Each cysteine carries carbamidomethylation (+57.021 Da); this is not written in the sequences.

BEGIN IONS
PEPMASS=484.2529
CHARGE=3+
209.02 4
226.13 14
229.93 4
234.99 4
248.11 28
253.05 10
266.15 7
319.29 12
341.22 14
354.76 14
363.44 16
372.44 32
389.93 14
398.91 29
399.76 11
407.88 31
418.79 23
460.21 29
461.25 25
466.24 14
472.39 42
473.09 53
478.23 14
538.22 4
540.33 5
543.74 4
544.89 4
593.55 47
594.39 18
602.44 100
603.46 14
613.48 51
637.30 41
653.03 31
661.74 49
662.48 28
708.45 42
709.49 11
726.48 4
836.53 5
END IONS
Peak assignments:
- y2, 248.11
- y4, 540.33
- y5, 637.30
- y6, 708.45
- y6^2, 354.76
- y7, 836.53
- y7^2, 418.79
- y9^2, 544.89
- y10^2, 613.48
- y11^2, 661.74
- b2, 226.13
- b4, 478.23
- b6^2, 372.44
- b7^2, 407.88
- b9^2, 538.22
- b10^2, 602.44
- b11^2, 653.03
- b2-17, 209.02
- b4-18, 460.21
- b7-18^2, 398.91
- y5^2 or y8-18^3, 319.29
- y6+i, 709.49
Potential peptides:
1. KPHDHKAPYETK (very strong)
PTMs: none
Monoisotopic mass: 1449.7365 Da
Cleavages seen: 11 of 11
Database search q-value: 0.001
Protein: E3 ubiquitin-protein ligase RBBP6 (Rbbp6, P97868)
Measured neutral mass: 1449.737 Da
Residues whose order the peaks leave open: none

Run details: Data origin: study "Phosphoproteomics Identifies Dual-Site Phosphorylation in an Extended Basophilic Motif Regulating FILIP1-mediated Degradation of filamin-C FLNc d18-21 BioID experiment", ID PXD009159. In terms of species, the sample is from Mus musculus. Triple SILAC C2 myotubes with electrical pulse stimulation for 4 h, 50 µM biotin for 24 h, lysates mixed 1:1:1, streptavidin bead capture, on-bead trypsin digestion, nano-RPLC C18 on LTQ Orbitrap Elite with CID. Sample details: strain: C2; material: myotubes; treatment: electrical pulse stimulation 4 h; time: differentiation day 4; extract: streptavidin pull-down of biotinylated proteins; mixed conditions: BirA* control, BirA*-FLNc d18-21 with biotin, BirA*-FLNc d18-21 without biotin. Digested with trypsin. Instrument | LTQ Orbitrap Elite. Fragments were measured at unit resolution, so match them within 0.5 m/z.